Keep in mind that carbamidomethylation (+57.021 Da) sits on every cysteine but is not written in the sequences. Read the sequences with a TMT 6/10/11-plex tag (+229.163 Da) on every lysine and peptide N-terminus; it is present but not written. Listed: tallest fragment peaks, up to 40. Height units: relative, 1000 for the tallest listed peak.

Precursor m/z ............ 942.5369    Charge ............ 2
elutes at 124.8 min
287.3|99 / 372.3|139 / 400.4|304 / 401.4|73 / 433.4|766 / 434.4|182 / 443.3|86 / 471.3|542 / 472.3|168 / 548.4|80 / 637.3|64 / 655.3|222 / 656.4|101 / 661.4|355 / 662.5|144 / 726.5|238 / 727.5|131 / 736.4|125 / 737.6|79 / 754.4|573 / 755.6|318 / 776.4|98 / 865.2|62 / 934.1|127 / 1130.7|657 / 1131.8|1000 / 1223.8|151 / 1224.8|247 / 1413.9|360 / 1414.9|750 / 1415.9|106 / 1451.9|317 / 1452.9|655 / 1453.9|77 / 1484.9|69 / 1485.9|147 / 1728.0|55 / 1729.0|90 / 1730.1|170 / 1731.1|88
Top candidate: GLAPSVPAWDLN(deam)GK (confidence 99%)
Formula: C81[13C]8H140N18[15N]2O24; Theoretical neutral mass: 1883.0558 Da; Share of listed intensity explained: 62%; Cleavages seen: 9 of 13; Measured neutral mass: 1883.059 Da; Stretches of unproven order: P4-S5, P7-W9, G13-K14
Labelled peaks: 433.4 -> y(2) | 1130.7 -> y(8) | 754.4 -> b(6) | 471.3 -> b(3) | 1413.9 -> y(11) | 661.4 -> y(4) | 755.6 -> b(6) iso1 | 1451.9 -> b(12) | 400.4 -> b(2) | 726.5 -> a(6) | 655.3 -> b(5) | 434.4 -> y(2) iso1 | 472.3 -> b(3) iso1 | 1223.8 -> b(10) | 662.5 -> y(4) iso1 | 372.3 -> a(2) | 736.4 -> b(6)-H2O | 656.4 -> b(5) iso1 | 287.3 -> b(1) | 776.4 -> y(5) | 443.3 -> a(3) | 548.4 -> y(3) | 401.4 -> b(2) iso1 | 1484.9 -> y(12) | 637.3 -> b(5)-H2O

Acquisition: The sample comes from Paratrimastix pyriformis. Experimental condition: material: cells; tmt channels: differential centrifugation subcellular fractions (LOPIT). The sample was digested using trypsin. Acquired on Orbitrap Fusion with CID. Fragment tolerance: 0.5 m/z.